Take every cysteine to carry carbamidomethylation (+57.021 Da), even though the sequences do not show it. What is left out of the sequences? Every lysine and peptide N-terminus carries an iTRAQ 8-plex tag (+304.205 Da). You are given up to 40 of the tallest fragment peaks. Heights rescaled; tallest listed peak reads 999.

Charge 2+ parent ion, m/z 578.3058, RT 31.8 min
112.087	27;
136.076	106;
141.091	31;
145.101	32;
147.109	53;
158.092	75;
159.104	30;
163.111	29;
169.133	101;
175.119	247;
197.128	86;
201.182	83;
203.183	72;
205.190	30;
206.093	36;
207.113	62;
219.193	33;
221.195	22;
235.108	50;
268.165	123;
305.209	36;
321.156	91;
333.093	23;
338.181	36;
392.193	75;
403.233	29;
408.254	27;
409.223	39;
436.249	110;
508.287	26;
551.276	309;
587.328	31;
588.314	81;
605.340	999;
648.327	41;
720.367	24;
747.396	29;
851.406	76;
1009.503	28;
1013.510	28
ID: MDPVAYR
ID confidence: 0.99
Other possibilities: nothing close
Modifications: only the fixed ones; Monoisotopic mass: 1154.6061 Da; Error: -7.8 ppm; Matched intensity: 80%; Bond coverage: 6 of 6; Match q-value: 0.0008; Precursor neutral mass: 1154.597 Da; Order not shown by the fragments: none
Marked peaks:
imm. R-NH3 112.087
imm. Y 136.076
y1-NH3 158.092
int. PV-CO 169.133
y1 175.119
int. PV 197.128
int. AY-CO 207.113
int. AY 235.108
int. PVA 268.165
y2-NH3 321.156
y2 338.181
y3-NH3 392.193
a1 408.254
y3 409.223
b1 436.249
y4 508.287
b2 551.276
y5-NH3 588.314
y5 605.340
b3 648.327
y6 720.367
b4 747.396

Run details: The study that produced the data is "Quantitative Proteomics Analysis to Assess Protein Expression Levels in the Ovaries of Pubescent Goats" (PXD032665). Biological source: Capra hircus. Conditions of this sample: strain: Anhui white goat; material: ovary; itraq mix: prepubertal and pubertal ovaries. Protease: trypsin. Instrument used: Q Exactive HF.